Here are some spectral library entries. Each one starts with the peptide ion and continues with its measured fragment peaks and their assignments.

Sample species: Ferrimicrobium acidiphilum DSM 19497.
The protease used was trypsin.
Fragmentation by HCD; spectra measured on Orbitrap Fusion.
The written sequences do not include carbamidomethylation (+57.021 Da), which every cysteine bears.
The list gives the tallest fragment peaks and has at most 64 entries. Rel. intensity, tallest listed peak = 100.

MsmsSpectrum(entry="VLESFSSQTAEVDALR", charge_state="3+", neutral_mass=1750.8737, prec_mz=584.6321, mass_to_charge=[173.406,175.119,185.164,199.070,201.088,207.113,212.104,213.159,235.109,243.133,253.118,288.203,342.205,346.137,355.235,357.680,359.240,364.320,387.209,411.223,421.205,429.237,474.267,475.265,481.235,492.761,516.758,517.238,536.266,573.336,579.794,621.257,645.326,653.323,661.325,684.362,696.844,702.378,714.349,731.334,749.304,752.366,761.371,773.414,796.362,856.446,860.407,861.385,874.463,878.420,879.411,897.421,898.408,915.436,933.436,961.463,979.473,985.504,1002.517,1071.549,1089.564,1158.571,1176.585,1179.547], int=[6,6,37,3,5,5,4,32,4,4,12,5,6,3,3,4,19,3,5,4,3,6,41,10,11,7,4,4,4,55,4,4,5,5,24,6,5,100,4,4,5,7,12,59,4,5,5,4,52,5,8,7,6,6,4,11,6,7,8,6,6,6,8,5], ion=["","y1","a2","","internal AE","internal SF-CO","","b2","internal SF","internal LE","","y2","b3","","","","y3","","y7++","b4-H2O","","b4","y4","","","y9-H2O++","","","","y5","y11-H2O++","","b6-H2O","y12-H2O++","","y6-H2O","y13-H2O++","y6","","","","","","y7","","y8-H2O","b8-H2O","","y8","b8","","","","","","b9-H2O","b9","y9-NH3","y9","y10-H2O","y10","y11-H2O","y11","b11"])
P(correct): 0.99